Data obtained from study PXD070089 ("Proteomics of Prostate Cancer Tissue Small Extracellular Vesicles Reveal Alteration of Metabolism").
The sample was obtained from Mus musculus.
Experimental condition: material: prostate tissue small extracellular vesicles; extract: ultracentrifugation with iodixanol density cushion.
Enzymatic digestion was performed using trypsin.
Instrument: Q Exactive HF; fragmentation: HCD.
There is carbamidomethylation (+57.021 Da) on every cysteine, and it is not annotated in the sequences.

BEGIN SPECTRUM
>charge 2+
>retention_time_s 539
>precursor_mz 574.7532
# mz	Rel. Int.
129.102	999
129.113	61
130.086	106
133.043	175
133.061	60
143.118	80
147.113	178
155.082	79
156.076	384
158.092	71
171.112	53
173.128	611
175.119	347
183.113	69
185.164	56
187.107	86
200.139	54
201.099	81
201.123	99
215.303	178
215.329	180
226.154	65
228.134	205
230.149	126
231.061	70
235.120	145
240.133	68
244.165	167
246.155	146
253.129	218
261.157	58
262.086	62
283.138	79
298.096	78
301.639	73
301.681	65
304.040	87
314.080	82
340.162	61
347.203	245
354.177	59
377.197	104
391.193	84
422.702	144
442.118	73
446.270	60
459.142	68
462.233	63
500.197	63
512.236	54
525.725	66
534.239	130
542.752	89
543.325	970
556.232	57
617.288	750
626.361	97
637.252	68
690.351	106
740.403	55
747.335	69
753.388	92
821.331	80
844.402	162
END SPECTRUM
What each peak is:
* 129.11 = immonium R
* 158.09 = y1-NH3
* 175.12 = y1
* 231.06 = b2
* 246.16 = y2
* 347.20 = y3
* 442.12 = b4-NH3
* 446.27 = y4
* 459.14 = b4
* 542.75 = parent-CH4SO(2+)
* 543.33 = y5
* 626.36 = y6-CH4SO
* 690.35 = y6
* 740.40 = y7-CH4SO
Top hit: DDNNM[Oxidation]PVTAR
How sure: near certain
Modifications: oxidation on M5; Precursor error: -0.8 ppm; Matched intensity: 25%; Cleavages seen: 7 of 9; From protein: Peroxiredoxin-6 (Prdx6, O08709); Location: 123-132; Protein's organism: Mus musculus; Precursor neutral mass: 1147.492 Da